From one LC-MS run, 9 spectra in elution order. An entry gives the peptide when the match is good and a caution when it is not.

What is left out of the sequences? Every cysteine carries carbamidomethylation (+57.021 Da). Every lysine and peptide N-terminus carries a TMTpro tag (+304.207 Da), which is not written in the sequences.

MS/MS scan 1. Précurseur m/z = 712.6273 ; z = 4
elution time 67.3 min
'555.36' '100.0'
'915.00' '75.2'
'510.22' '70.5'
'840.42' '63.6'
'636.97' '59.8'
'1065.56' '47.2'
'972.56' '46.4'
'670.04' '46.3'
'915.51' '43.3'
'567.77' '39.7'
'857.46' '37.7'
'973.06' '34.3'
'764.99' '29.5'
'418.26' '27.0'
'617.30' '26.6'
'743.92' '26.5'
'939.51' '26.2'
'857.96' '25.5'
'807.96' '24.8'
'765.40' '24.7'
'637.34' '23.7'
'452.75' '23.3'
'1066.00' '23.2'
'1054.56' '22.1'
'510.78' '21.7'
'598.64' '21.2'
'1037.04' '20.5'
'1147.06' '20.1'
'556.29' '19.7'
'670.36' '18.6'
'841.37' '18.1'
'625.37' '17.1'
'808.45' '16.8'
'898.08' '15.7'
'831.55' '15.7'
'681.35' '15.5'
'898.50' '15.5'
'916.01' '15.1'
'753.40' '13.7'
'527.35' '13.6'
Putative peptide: LHYGEN[Deamidated]DVQKDVSQSSIYR
Assignment confidence: confident, 98%
Cleavages seen: 14 of 18
Order not fixed by the main ion series: S15-R19
Peak labels:
418.26: b1
452.75: b5^2
510.22: b6^2
527.35: a2
555.36: b2
556.29: b2 iso1
567.77: b7^2
617.30: b8^2
625.37: y5
636.97: b11^3
670.04: b12^3
681.35: b9^2
743.92: y10^2
753.40: y6
807.96: y11^2
840.42: y7
841.37: y7 iso1
857.46: y12^2
915.00: y13^2
939.51: y8
972.56: y14^2
1037.04: y15^2
1054.56: y9
1065.56: y16^2

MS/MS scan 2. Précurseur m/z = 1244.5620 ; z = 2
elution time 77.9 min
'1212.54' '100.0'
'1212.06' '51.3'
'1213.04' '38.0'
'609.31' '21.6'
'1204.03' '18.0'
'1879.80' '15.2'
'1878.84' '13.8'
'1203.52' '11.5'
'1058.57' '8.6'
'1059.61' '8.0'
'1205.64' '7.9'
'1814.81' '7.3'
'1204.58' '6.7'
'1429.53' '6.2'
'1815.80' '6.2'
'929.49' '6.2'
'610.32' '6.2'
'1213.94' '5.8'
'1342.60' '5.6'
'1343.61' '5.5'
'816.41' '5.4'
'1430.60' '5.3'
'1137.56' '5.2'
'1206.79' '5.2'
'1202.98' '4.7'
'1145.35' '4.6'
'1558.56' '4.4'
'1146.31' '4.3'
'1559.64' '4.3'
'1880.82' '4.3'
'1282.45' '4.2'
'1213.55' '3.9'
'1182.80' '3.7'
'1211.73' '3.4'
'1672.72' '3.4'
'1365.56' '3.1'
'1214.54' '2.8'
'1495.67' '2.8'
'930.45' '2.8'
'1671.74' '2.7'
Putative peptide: SFNYIEFHCNM[Oxidation]DGYVDR isolated at M+1
Assignment confidence: fairly confident, 90%
Cleavages seen: 6 of 16
Order not fixed by the main ion series: S1-Y4, C9-D12, G13-R17
Peak labels:
609.31: y5
610.32: y5 iso1
816.41: b4
929.49: b5
930.45: b5 iso1
1058.57: b6
1145.35: y9
1205.64: b7
1206.79: b7 iso1
1282.45: y10
1342.60: b8
1343.61: b8 iso1
1429.53: y11
1430.60: y11 iso1
1558.56: y12
1559.64: y12 iso1
1671.74: y13
1672.72: y13 iso1
1878.84: b12
1879.80: b12 iso1

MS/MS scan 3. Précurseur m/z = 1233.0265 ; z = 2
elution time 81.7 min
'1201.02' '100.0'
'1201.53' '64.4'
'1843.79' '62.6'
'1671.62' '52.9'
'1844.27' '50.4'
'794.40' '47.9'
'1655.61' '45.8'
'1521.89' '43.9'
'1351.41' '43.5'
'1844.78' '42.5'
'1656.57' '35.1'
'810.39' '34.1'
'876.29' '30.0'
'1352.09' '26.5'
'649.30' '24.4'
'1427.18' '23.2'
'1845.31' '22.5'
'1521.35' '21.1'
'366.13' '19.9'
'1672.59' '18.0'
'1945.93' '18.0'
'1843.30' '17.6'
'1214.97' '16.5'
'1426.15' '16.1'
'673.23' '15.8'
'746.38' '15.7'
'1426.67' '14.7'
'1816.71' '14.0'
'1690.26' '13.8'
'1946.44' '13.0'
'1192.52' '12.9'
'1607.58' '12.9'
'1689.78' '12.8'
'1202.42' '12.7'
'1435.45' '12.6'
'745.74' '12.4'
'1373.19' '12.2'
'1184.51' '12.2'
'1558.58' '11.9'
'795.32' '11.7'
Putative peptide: M[Oxidation]MLNPPNYCEMDGQCER
Assignment confidence: tentative, 55%
Alternatives: MM[Oxidation]LNPPNYCEMDGQCER (doubtful, 15%)
Peak labels for the first candidate:
649.30: y5
746.38: y6-18
810.39: b4
876.29: y14-18^2
1184.51: y9
1558.58: y12
1655.61: y13
1656.57: y13 iso1
1816.71: b12

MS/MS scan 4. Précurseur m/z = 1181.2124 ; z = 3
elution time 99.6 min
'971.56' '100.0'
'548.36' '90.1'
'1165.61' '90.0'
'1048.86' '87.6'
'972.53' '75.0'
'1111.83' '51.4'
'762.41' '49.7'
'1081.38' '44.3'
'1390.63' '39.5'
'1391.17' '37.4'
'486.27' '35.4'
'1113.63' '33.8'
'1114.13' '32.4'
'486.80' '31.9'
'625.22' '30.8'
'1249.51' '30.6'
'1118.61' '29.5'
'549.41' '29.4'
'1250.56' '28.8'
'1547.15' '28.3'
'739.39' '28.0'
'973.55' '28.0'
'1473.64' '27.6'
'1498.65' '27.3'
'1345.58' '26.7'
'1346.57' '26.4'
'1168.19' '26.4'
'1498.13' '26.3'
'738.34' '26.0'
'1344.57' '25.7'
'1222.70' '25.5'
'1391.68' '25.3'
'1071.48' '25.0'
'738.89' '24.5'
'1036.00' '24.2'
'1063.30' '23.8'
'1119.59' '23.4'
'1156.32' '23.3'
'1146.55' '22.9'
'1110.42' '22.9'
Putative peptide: AQCDEYCIQGDNCFPIM[Oxidation]FPPNDPK isolated at M+1
Assignment confidence: doubtful, 30%
Alternatives: AQCDEYCIQ[Deamidated]GDNCFPIM[Oxidation]FPPNDPK (doubtful, 25%); AQCDEYCIQGDNCFPIM[Oxidation]FPPN[Deamidated]DPK (doubtful, 15%); AQCDEYCIQGDN[Deamidated]CFPIM[Oxidation]FPPNDPK (doubtful, 15%)
Peak labels for the first candidate:
486.27: b2-18 or y6^2
548.36: y2
549.41: y2 iso1
738.34: y10^2
762.41: b4-17
971.56: y6
972.53: y6 iso1
1071.48: b6
1118.61: y7
1119.59: y7 iso1
1146.55: y17-18^2
1344.57: b8
1345.58: b8 iso1

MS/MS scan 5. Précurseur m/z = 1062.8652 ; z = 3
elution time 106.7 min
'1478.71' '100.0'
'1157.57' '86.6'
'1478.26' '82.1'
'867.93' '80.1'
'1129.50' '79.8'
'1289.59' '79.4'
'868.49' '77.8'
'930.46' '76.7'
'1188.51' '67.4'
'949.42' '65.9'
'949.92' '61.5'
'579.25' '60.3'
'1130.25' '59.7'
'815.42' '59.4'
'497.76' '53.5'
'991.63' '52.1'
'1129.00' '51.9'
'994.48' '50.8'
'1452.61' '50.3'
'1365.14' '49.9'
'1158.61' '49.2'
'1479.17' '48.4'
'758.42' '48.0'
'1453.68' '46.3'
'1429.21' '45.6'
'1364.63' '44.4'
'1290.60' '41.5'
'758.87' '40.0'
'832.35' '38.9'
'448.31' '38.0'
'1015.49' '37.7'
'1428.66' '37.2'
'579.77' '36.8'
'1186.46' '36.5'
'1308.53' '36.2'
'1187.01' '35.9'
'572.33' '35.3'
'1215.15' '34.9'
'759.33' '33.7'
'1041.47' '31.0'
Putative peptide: HVGPEAVYPFDFAYTEEN[Deamidated]GSVLQVGR
Assignment confidence: confident, 98%
Cleavages seen: 15 of 25
Order not fixed by the main ion series: H1-A6, P9-D11, S20-V21, G25-R26
Peak labels:
448.31: b6^2
497.76: b7^2
572.33: y5
579.25: b8^2
758.42: y7
758.87: b11^2
815.42: y8
832.35: b12^2
867.93: b13^2
930.46: y9
949.42: b14^2
994.48: b7
1015.49: y18^2
1129.50: b17^2
1157.57: b8
1158.61: b8 iso1
1186.46: b18^2
1188.51: y11
1215.15: b19^2
1289.59: y12
1290.60: y12 iso1
1308.53: b21^2
1365.14: b22^2
1428.66: b23^2
1452.61: y13
1453.68: y13 iso1
1478.71: b24^2

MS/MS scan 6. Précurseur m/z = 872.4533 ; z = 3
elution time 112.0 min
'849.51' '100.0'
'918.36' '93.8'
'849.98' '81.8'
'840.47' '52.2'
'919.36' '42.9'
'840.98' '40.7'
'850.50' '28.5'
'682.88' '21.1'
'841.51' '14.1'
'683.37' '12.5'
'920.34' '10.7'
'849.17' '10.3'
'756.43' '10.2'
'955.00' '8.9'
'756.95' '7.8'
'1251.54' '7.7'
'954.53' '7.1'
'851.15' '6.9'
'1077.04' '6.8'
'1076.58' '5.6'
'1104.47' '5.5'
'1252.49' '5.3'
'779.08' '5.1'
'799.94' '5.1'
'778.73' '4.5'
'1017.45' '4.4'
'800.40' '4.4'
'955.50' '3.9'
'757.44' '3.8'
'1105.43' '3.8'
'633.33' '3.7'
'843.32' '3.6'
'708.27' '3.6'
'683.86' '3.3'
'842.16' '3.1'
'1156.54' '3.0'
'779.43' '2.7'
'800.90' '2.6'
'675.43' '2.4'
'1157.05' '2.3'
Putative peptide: SLGLPENHIVFSVPIDQ[Deamidated]CIDG
Assignment confidence: fairly confident, 95%
Cleavages seen: 8 of 20
Order not fixed by the main ion series: S1-L4, P5-V10, P14-I15, D16-Q17, I19-G21
Peak labels:
675.43: b4
682.88: b10^2
708.27: y6
756.43: b11^2
799.94: b12^2
840.47: b13-18^2
849.51: b13^2
918.36: y8
919.36: y8 iso1
955.00: b15^2
1017.45: y9
1076.58: b17^2
1104.47: y10
1105.43: y10 iso1
1156.54: b18^2
1251.54: y11
1252.49: y11 iso1

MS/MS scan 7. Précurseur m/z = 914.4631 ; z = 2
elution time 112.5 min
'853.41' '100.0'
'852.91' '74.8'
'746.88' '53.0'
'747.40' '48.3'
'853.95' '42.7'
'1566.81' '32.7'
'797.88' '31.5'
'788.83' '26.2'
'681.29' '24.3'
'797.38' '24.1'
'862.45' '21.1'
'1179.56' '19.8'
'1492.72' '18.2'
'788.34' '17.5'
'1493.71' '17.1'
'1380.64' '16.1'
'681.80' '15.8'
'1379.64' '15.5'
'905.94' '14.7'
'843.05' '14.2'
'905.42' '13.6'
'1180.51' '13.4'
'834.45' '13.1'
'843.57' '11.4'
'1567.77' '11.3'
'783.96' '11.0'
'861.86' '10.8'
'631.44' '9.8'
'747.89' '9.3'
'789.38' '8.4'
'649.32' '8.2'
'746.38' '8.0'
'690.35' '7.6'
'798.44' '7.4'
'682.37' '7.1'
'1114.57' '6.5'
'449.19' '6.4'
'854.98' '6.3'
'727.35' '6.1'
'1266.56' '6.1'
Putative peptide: NVLDCCISLLTES
Assignment confidence: fairly confident, 90%
Cleavages seen: 6 of 12
Order not fixed by the main ion series: N1-L3, C5-I7, T11-S13
Peak labels:
449.19: y4
631.44: b3
649.32: y6
746.38: b4
905.42: parent-18^2
1179.56: b7
1180.51: b7 iso1
1266.56: b8
1379.64: b9
1380.64: b9 iso1
1492.72: b10
1493.71: b10 iso1

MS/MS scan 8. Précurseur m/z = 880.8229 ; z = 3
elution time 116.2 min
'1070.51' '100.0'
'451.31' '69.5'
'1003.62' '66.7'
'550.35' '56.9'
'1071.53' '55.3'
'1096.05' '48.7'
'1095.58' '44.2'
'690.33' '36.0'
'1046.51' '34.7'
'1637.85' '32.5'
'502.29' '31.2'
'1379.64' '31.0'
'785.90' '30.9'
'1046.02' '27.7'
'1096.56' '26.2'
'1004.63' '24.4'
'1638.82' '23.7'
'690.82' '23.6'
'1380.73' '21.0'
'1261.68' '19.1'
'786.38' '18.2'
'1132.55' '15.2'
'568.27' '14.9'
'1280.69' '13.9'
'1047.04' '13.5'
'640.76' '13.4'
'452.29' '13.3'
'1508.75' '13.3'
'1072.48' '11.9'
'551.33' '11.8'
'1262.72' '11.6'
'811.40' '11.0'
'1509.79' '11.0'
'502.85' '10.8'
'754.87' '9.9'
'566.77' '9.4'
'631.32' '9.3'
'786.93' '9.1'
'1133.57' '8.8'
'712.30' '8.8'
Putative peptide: VFDEFQPLVEEPQN[Deamidated]LVK
Assignment confidence: leaning, 70%
Alternatives: VFDEFQPLVEEPQ[Deamidated]NLVK (doubtful, 30%)
Peak labels for the first candidate:
451.31: y1
452.29: y1 iso1
502.29: y6^2
550.35: y2
566.77: y7^2
631.32: y8^2
640.76: b8^2
690.33: b9^2
754.87: b10^2
785.90: y11^2
1003.62: y6
1004.63: y6 iso1
1046.51: b15^2
1070.51: b6
1071.53: b6 iso1
1096.05: b16^2
1132.55: y7
1133.57: y7 iso1
1261.68: y8
1262.72: y8 iso1
1280.69: b8
1379.64: b9
1380.73: b9 iso1
1508.75: b10
1509.79: b10 iso1
1637.85: b11
1638.82: b11 iso1

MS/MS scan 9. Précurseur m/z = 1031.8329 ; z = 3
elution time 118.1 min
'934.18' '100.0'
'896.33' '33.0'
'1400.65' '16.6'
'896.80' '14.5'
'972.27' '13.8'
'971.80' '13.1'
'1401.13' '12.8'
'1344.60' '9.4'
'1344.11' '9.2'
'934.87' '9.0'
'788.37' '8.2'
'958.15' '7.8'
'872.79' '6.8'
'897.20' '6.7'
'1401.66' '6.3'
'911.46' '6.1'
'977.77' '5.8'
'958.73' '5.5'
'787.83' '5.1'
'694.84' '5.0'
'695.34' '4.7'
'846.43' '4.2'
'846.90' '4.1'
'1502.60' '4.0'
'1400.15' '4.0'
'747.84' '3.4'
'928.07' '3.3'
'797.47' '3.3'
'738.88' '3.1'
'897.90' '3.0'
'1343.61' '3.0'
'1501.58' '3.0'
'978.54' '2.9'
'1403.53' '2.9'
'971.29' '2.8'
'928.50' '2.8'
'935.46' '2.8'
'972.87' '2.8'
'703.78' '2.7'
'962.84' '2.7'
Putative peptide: SPHWGSTYSVSVVETDYDHYALLY
Assignment confidence: fairly confident, 85%
Cleavages seen: 5 of 23
Taxon: Macaca mulatta
Order not fixed by the main ion series: S1-V12, E14-A21
Peak labels:
788.37: b12-18^2 or b12-17^2
846.43: b13^2
896.33: b21^3
934.18: b22^3
971.80: b23^3
1344.11: b21^2
1400.65: b22^2
1501.58: y12

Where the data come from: The sample comes from Macaca mulatta. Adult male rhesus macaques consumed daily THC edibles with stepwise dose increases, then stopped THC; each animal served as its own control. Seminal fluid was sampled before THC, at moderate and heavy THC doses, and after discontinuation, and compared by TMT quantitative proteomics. Proteolysis: trypsin. Data acquired on Orbitrap Fusion. Fragment tolerance: 0.5 m/z.